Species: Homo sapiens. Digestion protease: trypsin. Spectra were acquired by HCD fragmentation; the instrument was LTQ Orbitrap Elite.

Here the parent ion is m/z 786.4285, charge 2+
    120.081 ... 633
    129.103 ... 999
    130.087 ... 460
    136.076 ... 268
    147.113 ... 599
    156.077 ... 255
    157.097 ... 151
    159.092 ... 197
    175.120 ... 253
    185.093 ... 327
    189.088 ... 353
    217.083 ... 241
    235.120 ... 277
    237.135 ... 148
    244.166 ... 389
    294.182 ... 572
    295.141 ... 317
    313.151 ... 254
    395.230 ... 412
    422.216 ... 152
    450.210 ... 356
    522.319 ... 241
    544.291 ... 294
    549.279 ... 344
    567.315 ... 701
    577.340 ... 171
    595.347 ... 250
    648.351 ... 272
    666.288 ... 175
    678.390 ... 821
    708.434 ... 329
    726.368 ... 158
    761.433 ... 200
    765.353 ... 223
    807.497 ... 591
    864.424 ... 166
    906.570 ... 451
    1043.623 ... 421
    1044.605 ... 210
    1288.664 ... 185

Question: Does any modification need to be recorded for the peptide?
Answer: No reportable modification.

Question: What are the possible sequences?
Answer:
1. SEPSQHVVLSLTFK [0.99]

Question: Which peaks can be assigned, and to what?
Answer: 147.11 = y1 +K, 294.18 = y2 +F, 395.23 = y3 +T, 595.35 = y5 +SL, 708.43 = y6 +L, 807.50 = y7 +V, 906.57 = y8 +V, 1043.62 = y9 +H, 522.32 = y9 2+, 678.39 = y12 2+ +PSQ, 217.08 = b2 +SE, 666.29 = b6, 765.35 = b7 +V, 864.42 = b8 +V, 129.10 = y1-H2O, 130.09 = y1-NH3, 577.34 = y5-H2O, 189.09 = a2, 157.10 = internal PS-CO, 185.09 = internal PS, 237.14 = internal HV, 295.14 = internal PSQ-H2O, 313.15 = internal PSQ, 450.21 = internal PSQH, 549.28 = internal PSQHV, 648.35 = internal PSQHVV, 120.08 = imm F

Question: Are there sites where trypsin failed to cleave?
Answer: No site was missed.

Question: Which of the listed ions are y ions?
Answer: y1, y2, y3, y5, y6, y7, y8, y9 and y12.